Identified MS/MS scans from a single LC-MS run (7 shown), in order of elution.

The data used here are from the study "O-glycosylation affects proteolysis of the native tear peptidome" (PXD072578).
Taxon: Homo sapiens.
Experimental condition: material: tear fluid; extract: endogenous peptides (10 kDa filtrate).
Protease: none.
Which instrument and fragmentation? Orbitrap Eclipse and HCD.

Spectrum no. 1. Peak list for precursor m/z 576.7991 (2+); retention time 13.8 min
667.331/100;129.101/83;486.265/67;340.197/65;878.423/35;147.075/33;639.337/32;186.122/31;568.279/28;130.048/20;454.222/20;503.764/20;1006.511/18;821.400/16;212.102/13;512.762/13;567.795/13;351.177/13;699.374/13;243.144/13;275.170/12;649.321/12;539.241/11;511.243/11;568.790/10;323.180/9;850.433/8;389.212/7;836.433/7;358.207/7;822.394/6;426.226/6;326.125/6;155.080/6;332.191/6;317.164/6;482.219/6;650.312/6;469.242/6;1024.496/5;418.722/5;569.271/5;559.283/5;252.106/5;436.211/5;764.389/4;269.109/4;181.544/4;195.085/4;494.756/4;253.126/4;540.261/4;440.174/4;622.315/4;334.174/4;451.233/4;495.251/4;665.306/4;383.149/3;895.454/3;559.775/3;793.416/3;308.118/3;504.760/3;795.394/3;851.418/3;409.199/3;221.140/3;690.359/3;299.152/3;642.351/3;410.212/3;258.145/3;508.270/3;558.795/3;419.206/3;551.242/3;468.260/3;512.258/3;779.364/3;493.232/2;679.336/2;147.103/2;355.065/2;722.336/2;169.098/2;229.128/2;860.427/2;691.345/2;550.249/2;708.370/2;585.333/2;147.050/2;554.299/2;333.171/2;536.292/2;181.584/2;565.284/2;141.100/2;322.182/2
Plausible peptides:
#1 KGMHGGVPGGKQ | almost certain
PTMs: none; Calculated monoisotopic mass: 1151.5870 Da; Protein's organism: Homo sapiens; Order not shown by the fragments: none
Peak labels:
  130.05 y1-NH3
  147.08 y1
  155.08 int. PG
  169.10 b2-NH3
  186.12 b2
  195.09 int. HG
  212.10 int. PGG
  243.14 int. GGK
  252.11 int. HGG
  258.15 y2-NH3
  275.17 y2
  299.15 b3-H2O
  317.16 b3
  326.13 int. GMH
  332.19 y3
  334.17 b7++
  340.20 int. PGGK
  351.18 int. HGGV
  383.15 int. GMHG
  389.21 y4
  410.21 y9-NH3++
  418.72 y9++
  426.23 a4
  436.21 b4-H2O
  454.22 b4
  469.24 y5-NH3
  486.27 y5
  493.23 b5-H2O
  494.76 b11-H2O++
  495.25 b11-NH3++
  503.76 b11++
  511.24 b5
  550.25 b6-H2O
  551.24 b6-NH3
  567.80 p-H2O++
  568.28 p-NH3++
  585.33 y6
  639.34 a7
  642.35 y7
  649.32 b7-H2O
  650.31 b7-NH3
  667.33 b7
  699.37 y8
  764.39 b8
  793.42 a9
  821.40 b9
  836.43 y9
  850.43 a10
  860.43 b10-H2O
  878.42 b10
  1006.51 b11
  1024.50 y11

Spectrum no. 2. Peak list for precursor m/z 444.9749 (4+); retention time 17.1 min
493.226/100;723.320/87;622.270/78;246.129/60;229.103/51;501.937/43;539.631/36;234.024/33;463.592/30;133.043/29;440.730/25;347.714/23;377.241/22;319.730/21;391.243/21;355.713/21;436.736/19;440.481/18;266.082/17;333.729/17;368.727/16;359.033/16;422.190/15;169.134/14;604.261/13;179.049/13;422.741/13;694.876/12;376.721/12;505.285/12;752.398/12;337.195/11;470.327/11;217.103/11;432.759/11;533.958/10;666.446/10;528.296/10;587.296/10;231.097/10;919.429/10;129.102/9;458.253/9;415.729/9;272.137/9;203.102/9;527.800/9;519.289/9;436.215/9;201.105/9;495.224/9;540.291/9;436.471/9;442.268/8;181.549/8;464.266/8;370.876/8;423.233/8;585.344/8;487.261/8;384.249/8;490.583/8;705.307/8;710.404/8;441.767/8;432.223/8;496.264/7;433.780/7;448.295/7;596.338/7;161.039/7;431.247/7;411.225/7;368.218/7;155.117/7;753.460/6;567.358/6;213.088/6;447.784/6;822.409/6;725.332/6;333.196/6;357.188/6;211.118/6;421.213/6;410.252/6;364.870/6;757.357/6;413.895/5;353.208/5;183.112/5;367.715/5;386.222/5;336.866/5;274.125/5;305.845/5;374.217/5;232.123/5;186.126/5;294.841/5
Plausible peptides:
#1 C(cam)LDGKRKPVTEARSC(cam) | almost certain
PTMs: carbamidomethylation on C1 and carbamidomethylation on C15; Calculated monoisotopic mass: 1775.8771 Da; Protein's organism: Homo sapiens; Order not shown by the fragments: G4-K7, P8-V9
Peak labels:
  133.04 a1
  161.04 y1-H2O
  179.05 y1
  186.13 int. GK
  246.13 a2
  266.08 y2
  274.13 b2
  422.19 y3
  440.48 p-H2O++++
  440.73 p-NH3++++
  463.59 y12+++
  470.33 int. GKRK
  493.23 y4
  501.94 y13+++
  519.29 b9-NH3++
  527.80 b9++
  539.63 y14+++
  604.26 y5-H2O
  622.27 y5
  694.88 y12++
  705.31 y6-H2O
  723.32 y6
  752.40 y13++
  919.43 y8

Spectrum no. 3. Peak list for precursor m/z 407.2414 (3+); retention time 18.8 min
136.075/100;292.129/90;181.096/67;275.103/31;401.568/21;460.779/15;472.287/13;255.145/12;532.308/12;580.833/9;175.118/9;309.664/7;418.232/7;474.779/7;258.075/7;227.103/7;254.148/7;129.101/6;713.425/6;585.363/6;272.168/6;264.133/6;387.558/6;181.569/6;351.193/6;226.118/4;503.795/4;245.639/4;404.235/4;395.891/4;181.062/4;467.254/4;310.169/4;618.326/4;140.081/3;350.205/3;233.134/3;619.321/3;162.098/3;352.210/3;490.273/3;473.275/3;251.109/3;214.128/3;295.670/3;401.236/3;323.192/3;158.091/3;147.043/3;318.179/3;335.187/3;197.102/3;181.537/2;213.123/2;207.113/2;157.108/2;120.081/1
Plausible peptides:
#1 RGHRQLSLPR | almost certain
PTMs: none; Calculated monoisotopic mass: 1218.7058 Da; Protein's organism: Homo sapiens; Order not shown by the fragments: none
Peak labels:
  157.11 y1-H2O
  158.09 y1-NH3
  175.12 y1
  197.10 b2-NH3
  214.13 b2
  245.64 b4-NH3++
  254.15 b4++
  255.15 y2-NH3
  272.17 y2
  309.66 b5-NH3++
  318.18 b5++
  323.19 a3
  351.19 b3
  401.24 p-H2O+++
  401.57 p-NH3+++
  418.23 b7++
  472.29 y4
  474.78 b8++
  490.27 b4-NH3
  503.80 y8++
  532.31 y9++
  585.36 y5
  618.33 b5-NH3
  713.43 y6

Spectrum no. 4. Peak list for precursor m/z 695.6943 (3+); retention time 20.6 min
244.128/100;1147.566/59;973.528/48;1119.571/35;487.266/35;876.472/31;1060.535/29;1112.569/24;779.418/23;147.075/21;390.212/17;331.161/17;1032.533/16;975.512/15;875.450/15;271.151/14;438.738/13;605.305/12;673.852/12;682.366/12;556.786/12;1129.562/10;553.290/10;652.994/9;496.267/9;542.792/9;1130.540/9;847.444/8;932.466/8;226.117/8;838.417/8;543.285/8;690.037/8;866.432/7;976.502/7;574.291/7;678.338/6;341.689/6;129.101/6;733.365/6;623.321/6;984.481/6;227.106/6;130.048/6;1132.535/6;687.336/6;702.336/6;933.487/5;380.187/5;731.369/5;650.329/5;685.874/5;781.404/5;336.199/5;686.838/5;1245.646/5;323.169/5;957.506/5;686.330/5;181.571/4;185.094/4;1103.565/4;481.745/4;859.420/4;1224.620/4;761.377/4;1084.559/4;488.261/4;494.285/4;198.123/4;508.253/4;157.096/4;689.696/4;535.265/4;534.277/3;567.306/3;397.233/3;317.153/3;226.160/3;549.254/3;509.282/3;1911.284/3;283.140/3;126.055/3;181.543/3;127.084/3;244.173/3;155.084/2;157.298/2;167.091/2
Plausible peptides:
#1 KPQGPPQQGGHPPPPQGRPQ | highly likely
PTMs: none; Calculated monoisotopic mass: 2084.0664 Da; Protein's organism: Homo sapiens; Order not shown by the fragments: K1-Q3, G4-Q8, P15-R18
Peak labels:
  130.05 y1-NH3
  147.08 y1
  226.12 y2-H2O
  227.11 y2-NH3
  244.13 y2
  283.14 int. PQG
  323.17 int. PPQ
  336.20 b3-H2O
  341.69 y6++
  390.21 y7++
  438.74 y8++
  487.27 y9++
  488.26 b10++
  508.25 int. PPQQG
  556.79 b11++
  605.31 b12++
  682.37 y6
  689.70 p-H2O+++
  690.04 p-H2O+++ 13C
  779.42 y7
  866.43 y17++
  876.47 y8
  957.51 b10-H2O
  973.53 y9
  975.51 b10
  1112.57 b11
  1224.62 y12

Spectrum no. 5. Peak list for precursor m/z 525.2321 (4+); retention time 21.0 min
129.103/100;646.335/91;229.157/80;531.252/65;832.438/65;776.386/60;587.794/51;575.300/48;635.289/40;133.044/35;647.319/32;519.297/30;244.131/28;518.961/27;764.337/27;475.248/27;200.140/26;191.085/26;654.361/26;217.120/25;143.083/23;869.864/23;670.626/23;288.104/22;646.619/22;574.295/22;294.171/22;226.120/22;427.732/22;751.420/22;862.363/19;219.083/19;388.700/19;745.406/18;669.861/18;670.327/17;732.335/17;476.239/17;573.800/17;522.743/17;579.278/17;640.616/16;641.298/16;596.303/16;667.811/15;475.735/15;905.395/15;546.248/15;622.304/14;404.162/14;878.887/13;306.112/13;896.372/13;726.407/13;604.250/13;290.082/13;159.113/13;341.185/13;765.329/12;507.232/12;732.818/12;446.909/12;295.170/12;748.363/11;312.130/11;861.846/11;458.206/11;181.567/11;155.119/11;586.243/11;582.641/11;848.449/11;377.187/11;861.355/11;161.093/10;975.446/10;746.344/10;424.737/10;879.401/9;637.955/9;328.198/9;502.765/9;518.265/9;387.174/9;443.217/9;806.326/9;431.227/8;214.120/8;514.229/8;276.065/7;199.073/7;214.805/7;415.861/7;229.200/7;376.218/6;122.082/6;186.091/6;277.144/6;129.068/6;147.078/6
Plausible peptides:
#1 AKQDSC(cam)RSQLC(cam)EC(cam)DKAAA | almost certain
PTMs: carbamidomethylation on C6, carbamidomethylation on C11 and carbamidomethylation on C13; Calculated monoisotopic mass: 2096.9038 Da; Protein's organism: Homo sapiens; Order not shown by the fragments: A1-K2, S5-Q9, K15-A16
Peak labels:
  133.04 imm(C(cam))
  143.08 y2-H2O
  161.09 y2
  200.14 b2
  214.12 y3-H2O
  328.20 b3
  443.22 b4
  458.21 b8-H2O++
  475.25 y5
  522.74 b9-NH3++
  531.25 b9++
  579.28 b10-NH3++
  587.79 b10++
  635.29 y6
  646.62 b16+++
  667.81 b11++
  732.34 b12++
  764.34 y7
  861.36 b14-NH3++
  869.86 b14++

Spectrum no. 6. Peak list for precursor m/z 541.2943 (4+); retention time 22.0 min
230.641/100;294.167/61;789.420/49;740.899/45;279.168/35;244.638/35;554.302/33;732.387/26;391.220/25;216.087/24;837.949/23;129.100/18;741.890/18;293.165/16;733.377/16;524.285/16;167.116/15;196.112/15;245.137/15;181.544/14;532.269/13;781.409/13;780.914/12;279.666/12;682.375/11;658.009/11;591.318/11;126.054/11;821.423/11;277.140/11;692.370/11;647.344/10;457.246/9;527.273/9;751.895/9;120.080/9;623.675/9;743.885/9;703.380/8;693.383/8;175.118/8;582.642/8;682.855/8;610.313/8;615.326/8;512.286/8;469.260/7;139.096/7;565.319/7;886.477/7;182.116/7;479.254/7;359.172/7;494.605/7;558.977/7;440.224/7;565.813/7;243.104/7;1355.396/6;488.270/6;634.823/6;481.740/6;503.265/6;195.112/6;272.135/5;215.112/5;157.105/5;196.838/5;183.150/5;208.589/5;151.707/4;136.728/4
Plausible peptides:
#1 RHPPPPPFQNQQRPPRRG | highly likely
PTMs: none; Calculated monoisotopic mass: 2161.1518 Da; Protein's organism: Homo sapiens; Order not shown by the fragments: R1-H2, F8-G18
Peak labels:
  120.08 imm(F)
  167.12 int. PP-CO
  195.11 int. PP
  196.11 b3++
  215.11 y2-NH3
  244.64 b4++
  277.14 b2-NH3
  293.17 b5++
  294.17 b2
  391.22 b3
  488.27 b4
  558.98 y14+++
  565.32 y5-NH3
  591.32 y15+++
  610.31 y10-NH3++
  623.68 y16+++
  682.38 b6
  692.37 y11++
  732.39 y12-NH3++
  740.90 y12++
  780.91 y13-NH3++
  781.41 y13-NH3++ 13C
  789.42 y13++
  837.95 y14++
  886.48 y15++

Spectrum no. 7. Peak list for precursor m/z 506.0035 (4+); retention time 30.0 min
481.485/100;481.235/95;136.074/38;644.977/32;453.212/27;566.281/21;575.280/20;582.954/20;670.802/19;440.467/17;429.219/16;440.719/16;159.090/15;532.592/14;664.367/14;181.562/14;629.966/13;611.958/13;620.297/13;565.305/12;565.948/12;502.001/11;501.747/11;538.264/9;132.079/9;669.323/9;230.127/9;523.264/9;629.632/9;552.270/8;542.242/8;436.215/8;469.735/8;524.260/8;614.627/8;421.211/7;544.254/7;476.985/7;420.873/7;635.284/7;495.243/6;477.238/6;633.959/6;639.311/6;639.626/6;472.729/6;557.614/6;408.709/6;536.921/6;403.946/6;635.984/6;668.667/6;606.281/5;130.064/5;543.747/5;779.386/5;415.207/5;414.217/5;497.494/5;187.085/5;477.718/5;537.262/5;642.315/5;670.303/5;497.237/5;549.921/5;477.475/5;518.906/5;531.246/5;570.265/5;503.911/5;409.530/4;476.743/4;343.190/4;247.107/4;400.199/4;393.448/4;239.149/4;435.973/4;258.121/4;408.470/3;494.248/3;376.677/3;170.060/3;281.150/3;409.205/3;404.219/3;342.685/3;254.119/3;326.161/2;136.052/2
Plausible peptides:
#1 AWRNRC(cam)QNRDVRQYV | almost certain
PTMs: carbamidomethylation on C6; Calculated monoisotopic mass: 2019.9922 Da; Protein's organism: Homo sapiens; Order not shown by the fragments: A1-W2, N4-R5, C6-N8, Y14-V15
Peak labels:
  136.07 imm(Y)
  159.09 imm(W)
  230.13 a2
  258.12 b2
  281.15 y2
  342.69 b5++
  409.21 y3
  414.22 b3
  453.21 b10+++
  477.72 b7-H2O++
  501.75 p-NH3++++
  502.00 p-NH3++++ 13C
  538.26 b12+++
  543.75 b8++
  565.31 y4
  664.37 y5
  669.32 y10++
  670.30 b10-H2O++
  670.80 b10-NH3++
  779.39 y6